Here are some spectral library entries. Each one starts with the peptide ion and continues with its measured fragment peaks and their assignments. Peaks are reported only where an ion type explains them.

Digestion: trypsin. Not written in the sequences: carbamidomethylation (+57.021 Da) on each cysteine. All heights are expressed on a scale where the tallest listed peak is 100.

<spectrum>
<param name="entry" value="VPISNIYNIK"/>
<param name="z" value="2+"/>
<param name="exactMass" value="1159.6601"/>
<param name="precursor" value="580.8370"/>
<mz_values>901.48 851.46 764.43 650.39 537.30 511.29 483.30 391.20 374.24 357.21 315.17 310.21 278.11 260.20 228.13 211.14 202.08 201.12 200.14 197.13 183.15 183.11 173.13 169.13 147.11 136.08 130.09 129.10</mz_values>
<intensity_values>4 100 15 8 24 11 10 8 17 5 12 4 4 9 10 35 11 9 13 34 42 9 10 67 37 58 17 44</intensity_values>
<ann>"b8" "y7" "y6" "y5" "y4" "b5" "a5" "int(NIY)" "y3" "y3-NH3" "int(ISN)" "b3" "int(YN)" "y2" "int(NI)" "int(PI)" "int(SN)" "int(IS)" "int(NI-CO)" "b2" "int(PI-CO)" "int(IS-H2O)" "int(IS-CO)" "a2" "y1" "imm(Y)" "y1-NH3" "y1-H2O"</ann>
</spectrum>
ID confidence: firm, 99%

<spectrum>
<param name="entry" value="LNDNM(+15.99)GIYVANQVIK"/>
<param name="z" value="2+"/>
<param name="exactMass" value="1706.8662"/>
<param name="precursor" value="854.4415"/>
<mz_values>1104.64 1047.62 934.53 771.47 757.32 672.41 644.23 604.24 601.36 587.21 440.18 413.21 359.26 343.16 342.18 260.20 230.08 228.13 211.11 200.14 147.11 136.08 130.09 129.10</mz_values>
<intensity_values>50 9 100 35 8 51 7 8 16 6 5 9 15 24 6 6 9 41 7 52 27 28 15 9</intensity_values>
<ann>"y10" "y9" "y8" "y7" "b7-NH3" "y6" "b6-NH3" "b5" "y5" "b5-NH3" "b4-NH3" "int(VANQ)" "y3" "b3" "int(NQV)" "y2" "int(ND)" "b2" "b2-NH3" "a2" "y1" "imm(Y)" "y1-NH3" "y1-H2O"</ann>
</spectrum>
ID confidence: firm, 99%

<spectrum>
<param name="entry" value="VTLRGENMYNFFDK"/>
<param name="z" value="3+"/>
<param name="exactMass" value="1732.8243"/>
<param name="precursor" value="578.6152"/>
<mz_values>901.45 873.46 833.38 817.88 770.41 767.36 670.32 656.37 556.27 409.21 278.11 262.14 262.12 234.12 201.12 183.11 173.13 147.11 136.08 130.09 129.10 120.08 104.05 102.06</mz_values>
<intensity_values>15 19 21 32 42 16 34 8 15 25 5 22 5 8 8 7 19 30 100 21 40 46 6 4</intensity_values>
<ann>"b8" "a8" "y6" "y13^2" "b7" "y12^2" "y5" "b6" "y4" "y3" "int(YN)" "y2" "int(NF)" "int(NF-CO)" "b2" "b2-H2O" "a2" "y1" "imm(Y)" "y1-NH3" "y1-H2O" "imm(F)" "imm(M)" "imm(E)"</ann>
</spectrum>
ID confidence: firm, 99%

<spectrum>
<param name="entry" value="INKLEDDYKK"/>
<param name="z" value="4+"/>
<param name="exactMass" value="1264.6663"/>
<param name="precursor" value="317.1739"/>
<mz_values>797.37 779.35 668.32 553.30 519.77 496.24 455.73 438.27 390.18 384.87 360.10 356.23 339.20 338.22 292.16 277.15 275.21 258.18 257.20 243.15 243.13 219.64 215.14 211.13 147.11 136.08 130.09 129.10 102.06</mz_values>
<intensity_values>11 6 11 7 4 6 5 18 9 4 4 8 7 4 11 6 24 9 6 8 4 83 9 13 29 64 23 100 4</intensity_values>
<ann>"y6" "y6-H2O" "y5" "y4" "y8^2" "b8^2" "y7^2" "y3" "y6-H2O^2" "y9^3" "int(EDD)" "b3" "b3-NH3" "b3-H2O" "int(YK)" "y4^2" "y2" "y2-NH3" "y2-H2O" "int(NK)" "int(LE)" "y3^2" "int(LE-CO)" "y3-NH3^2" "y1" "imm(Y)" "y1-NH3" "y1-H2O" "imm(E)"</ann>
</spectrum>
ID confidence: firm, 99%